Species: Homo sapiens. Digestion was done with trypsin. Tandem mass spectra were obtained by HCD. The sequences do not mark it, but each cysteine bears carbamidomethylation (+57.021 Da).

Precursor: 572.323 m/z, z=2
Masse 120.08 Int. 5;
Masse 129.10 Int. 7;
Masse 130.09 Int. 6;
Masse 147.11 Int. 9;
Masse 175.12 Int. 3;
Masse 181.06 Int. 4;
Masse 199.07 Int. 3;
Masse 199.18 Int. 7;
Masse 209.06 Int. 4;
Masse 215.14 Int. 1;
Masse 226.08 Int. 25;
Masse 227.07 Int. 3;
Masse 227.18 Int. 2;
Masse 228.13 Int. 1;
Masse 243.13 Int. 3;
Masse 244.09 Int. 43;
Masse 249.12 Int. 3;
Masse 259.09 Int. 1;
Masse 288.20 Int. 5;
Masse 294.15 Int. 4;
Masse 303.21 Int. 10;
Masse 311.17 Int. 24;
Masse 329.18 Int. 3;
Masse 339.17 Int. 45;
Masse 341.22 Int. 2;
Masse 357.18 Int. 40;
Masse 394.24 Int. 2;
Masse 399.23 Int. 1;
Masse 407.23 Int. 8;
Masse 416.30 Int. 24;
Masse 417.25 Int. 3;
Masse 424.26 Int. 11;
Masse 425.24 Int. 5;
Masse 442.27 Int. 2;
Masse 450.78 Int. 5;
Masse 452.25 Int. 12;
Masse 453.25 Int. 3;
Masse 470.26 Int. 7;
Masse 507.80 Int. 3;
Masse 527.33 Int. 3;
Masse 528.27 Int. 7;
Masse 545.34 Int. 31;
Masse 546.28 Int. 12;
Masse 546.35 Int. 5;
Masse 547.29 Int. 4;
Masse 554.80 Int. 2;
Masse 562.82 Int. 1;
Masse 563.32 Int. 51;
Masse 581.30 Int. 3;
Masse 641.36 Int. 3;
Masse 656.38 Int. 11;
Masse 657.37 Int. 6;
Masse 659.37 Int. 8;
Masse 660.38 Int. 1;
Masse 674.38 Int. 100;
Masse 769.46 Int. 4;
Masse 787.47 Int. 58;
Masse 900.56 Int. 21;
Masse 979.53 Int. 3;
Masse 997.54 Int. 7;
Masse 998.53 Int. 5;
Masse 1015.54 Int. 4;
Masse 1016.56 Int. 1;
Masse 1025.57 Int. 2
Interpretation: Q(deam)NLIEELRK
Confidence: 99%
Calculated monoisotopic mass: 1142.6295 Da
Matched intensity: 79%
Protein: mRNA turnover protein 4 homolog (MRTO4, Q9UKD2)
Organism: Homo sapiens
Observed mass: 1142.631 Da
Order taken from the database: none
What each peak is: 129.10 y1-H2O, 130.09 y1-NH3, 147.11 y1, 199.18 internal LI-CO, 215.14 internal IE-CO, 226.08 b2-H2O, 227.07 b2-NH3, 227.18 internal LI, 228.13 internal NL, 243.13 internal IE, 244.09 b2, 259.09 internal EE, 303.21 y2, 329.18 a3, 339.17 b3-H2O, 341.22 internal NLI, 357.18 b3, 394.24 y6(2+), 399.23 internal ELR, 416.30 y3, 442.27 y7-NH3(2+), 450.78 y7(2+), 452.25 b4-H2O, 470.26 b4, 507.80 y8(2+), 527.33 y4-H2O, 545.34 y4, 563.32 parent-H2O(2+), 581.30 b5-H2O, 656.38 y5-H2O, 674.38 y5, 769.46 y6-H2O, 787.47 y6, 900.56 y7, 979.53 b8-H2O, 997.54 b8